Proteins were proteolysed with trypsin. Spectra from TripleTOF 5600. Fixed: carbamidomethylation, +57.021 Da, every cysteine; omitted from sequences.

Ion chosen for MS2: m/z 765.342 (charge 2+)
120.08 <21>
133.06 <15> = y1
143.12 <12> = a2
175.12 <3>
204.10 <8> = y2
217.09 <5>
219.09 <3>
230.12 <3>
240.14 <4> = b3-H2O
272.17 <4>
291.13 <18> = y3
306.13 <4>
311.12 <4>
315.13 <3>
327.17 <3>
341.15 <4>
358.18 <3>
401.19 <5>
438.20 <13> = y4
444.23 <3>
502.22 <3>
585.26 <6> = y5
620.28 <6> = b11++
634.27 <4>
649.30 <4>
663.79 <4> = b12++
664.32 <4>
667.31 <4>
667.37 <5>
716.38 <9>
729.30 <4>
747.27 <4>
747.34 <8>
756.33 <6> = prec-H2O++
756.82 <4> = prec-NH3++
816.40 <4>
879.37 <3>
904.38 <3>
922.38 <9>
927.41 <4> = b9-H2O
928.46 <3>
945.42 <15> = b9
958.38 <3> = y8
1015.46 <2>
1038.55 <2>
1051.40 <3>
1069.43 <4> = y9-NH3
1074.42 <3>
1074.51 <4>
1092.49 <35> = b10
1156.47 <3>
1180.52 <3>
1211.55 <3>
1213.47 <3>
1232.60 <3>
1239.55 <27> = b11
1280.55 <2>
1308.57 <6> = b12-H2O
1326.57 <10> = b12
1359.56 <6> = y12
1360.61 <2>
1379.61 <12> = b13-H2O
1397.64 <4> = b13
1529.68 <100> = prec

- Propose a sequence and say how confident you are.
  * AVSGEKDEEFFSAN	99%

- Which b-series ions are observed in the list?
  b9, b10, b11, b12 and b13.

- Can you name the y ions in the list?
  y1, y2, y3, y4, y5, y8 and y12.

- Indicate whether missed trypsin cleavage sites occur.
  1 skipped, after K6.